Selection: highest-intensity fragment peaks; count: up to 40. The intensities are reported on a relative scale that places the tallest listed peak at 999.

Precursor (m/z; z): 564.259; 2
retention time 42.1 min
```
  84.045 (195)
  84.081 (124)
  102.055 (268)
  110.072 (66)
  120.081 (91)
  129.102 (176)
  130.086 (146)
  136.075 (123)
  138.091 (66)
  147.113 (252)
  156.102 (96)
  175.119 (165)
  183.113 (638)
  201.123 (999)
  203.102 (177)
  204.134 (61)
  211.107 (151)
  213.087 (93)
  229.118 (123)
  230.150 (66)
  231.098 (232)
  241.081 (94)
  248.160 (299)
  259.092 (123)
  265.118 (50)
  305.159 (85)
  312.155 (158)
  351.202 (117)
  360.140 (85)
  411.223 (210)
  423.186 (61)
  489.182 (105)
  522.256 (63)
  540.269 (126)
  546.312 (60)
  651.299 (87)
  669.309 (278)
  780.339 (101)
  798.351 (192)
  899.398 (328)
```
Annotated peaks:
y1 +K: 147.113
y2 +T: 248.160
y3 +Y: 411.223
y4 +E: 540.269
y5 +E: 669.309
y6 +E: 798.351
y7 +T: 899.398
b2 +EV: 229.118
y1-H2O: 129.102
y1-NH3: 130.086
y2-H2O: 230.150
y4-H2O: 522.256
y5-H2O: 651.299
y6-H2O: 780.339
b2-H2O: 211.107
b3-H2O: 312.155
a1: 102.055
a2: 201.123
int TE-CO: 203.102
int TE-H2O: 213.087
int TE: 231.098
int EE-H2O: 241.081
int EE: 259.092
int YT: 265.118
int TEE: 360.140
int TEEE: 489.182
immonium E-H2O: 84.045
immonium K-NH3: 84.081
immonium Y: 136.075
Best match: EVTEEEYTK
ID confidence: 99%
Also possible: none found
Modifications: none; Elemental formula: C48H74N10O21; Calculated monoisotopic mass: 1126.5030 Da; Share of listed intensity explained: 78%; Bond coverage: 7 of 8; Measured neutral mass: 1126.503 Da; Stretches of unproven order: E1-V2

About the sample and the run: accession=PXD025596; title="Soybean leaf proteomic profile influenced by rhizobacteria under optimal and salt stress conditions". The sample was prepared from Glycine max. Experimental condition: material: leaf; setting: growth chamber, vermiculite; time: 28 days after planting. Protease used: trypsin. The spectra were recorded on Q Exactive HF.